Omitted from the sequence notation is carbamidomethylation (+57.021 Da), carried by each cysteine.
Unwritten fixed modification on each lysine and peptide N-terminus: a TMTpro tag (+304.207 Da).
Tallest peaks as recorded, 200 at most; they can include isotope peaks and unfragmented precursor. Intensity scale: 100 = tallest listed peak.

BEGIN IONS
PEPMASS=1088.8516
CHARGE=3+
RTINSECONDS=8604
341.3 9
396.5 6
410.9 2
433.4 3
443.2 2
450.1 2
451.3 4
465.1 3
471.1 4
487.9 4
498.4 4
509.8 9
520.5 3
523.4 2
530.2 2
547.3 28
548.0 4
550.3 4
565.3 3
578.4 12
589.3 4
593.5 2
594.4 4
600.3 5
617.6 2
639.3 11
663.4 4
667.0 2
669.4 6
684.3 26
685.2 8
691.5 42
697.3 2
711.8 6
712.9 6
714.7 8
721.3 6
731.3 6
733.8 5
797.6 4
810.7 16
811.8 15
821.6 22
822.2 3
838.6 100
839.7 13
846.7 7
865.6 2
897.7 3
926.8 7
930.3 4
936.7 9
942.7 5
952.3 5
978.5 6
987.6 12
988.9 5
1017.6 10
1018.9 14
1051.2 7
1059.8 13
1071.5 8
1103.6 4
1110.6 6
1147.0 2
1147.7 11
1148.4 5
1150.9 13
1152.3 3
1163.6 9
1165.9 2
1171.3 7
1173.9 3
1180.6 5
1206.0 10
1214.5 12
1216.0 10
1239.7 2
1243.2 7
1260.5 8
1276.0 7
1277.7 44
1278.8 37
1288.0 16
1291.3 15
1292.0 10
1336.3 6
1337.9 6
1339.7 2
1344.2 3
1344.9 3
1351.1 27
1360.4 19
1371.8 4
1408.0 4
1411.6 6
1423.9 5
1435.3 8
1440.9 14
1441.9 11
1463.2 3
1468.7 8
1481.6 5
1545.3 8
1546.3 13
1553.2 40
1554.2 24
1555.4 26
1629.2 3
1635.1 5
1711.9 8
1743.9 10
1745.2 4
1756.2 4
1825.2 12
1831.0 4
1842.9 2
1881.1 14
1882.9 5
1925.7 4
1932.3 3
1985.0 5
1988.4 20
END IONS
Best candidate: CILFPPDQFECLYPYPVHHPCDR
Match probability: 0.99
Mods: only the fixed ones
Chemical formula: C143[13C]7H215N35[15N]2O39S3
Theoretical neutral mass: 3263.5316 Da
Precursor error: +0.4 ppm
Intensity explained: 42%
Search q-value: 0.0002
Protein: Hypoxia-inducible factor 1-alpha inhibitor (HIF1AN, Q9NWT6)
Position in protein: 216-238
Observed mass: 3263.533 Da
Order not shown by the fragments: C1-I2, P6-D7, Q8-F9, E10-C11, P16-V17, P20-R23
Labelled peaks: y4 at 547.3; b2 at 578.4; y10 2+ at 639.3; y5 at 684.3; y5 isotope at 685.2; b3 at 691.5; y6 at 821.6; b4 at 838.6; b4 isotope at 839.7; y8 at 1017.6; y16 2+ at 1059.8; b7 at 1147.7; y9-NH3 at 1163.6; y18 2+ at 1165.9; y9 at 1180.6; y19 2+ at 1214.5; y10 at 1277.7; y10 isotope at 1278.8; y20 2+ at 1288.0; b18 2+ at 1291.3; y21 2+ at 1344.2; y11 at 1440.9; y11 isotope at 1441.9; b11 at 1711.9; b12 at 1825.2; y14 at 1842.9

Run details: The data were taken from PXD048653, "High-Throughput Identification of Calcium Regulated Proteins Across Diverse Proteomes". Sample from Homo sapiens. Sample details: strain: HEK293T; material: cell lysate, soluble fraction after heating; treatment: thermal gradient 42-62 °C (PISA). Digest: trypsin. Acquisition: CID on Orbitrap Eclipse. Expect fragment mass errors of up to 0.5 m/z.